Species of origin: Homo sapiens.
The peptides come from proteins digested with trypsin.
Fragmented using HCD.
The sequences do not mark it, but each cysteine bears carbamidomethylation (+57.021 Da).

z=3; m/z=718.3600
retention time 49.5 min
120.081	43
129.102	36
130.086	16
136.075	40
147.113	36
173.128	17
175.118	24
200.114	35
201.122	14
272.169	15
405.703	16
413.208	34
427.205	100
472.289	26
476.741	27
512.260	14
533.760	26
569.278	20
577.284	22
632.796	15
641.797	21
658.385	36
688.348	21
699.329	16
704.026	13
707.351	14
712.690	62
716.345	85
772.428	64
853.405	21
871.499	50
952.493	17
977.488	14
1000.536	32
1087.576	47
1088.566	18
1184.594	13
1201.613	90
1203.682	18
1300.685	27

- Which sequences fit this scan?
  {"(+43.01)-RPGQSFHVNSEVNSVLSPR": 0.90}

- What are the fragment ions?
  - 120.081: immonium F
- 173.128: internal-LS-CO
- 175.118: y1
- 200.114: b1
- 201.122: internal-LS
- 272.169: y2
- 427.205: b7^2
- 472.289: y4
- 476.741: b8^2
- 533.760: b9^2
- 569.278: b5
- 577.284: b10^2
- 632.796: b11-H2O^2
- 641.797: b11^2
- 658.385: y6
- 688.348: a6
- 712.690: p-NH3^3
- 716.345: b6
- 772.428: y7
- 853.405: b7
- 871.499: y8
- 977.488: y18^2
- 1000.536: y9
- 1087.576: y10
- 1184.594: y11-NH3
- 1201.613: y11
- 1300.685: y12

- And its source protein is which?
  Pumilio homolog 1 (PUM1, Q14671), residues 193 to 211.

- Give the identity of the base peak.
  The m/z 427.205 peak is b7^2, meaning the first 7 residues (RPGQSFH), charge 2+.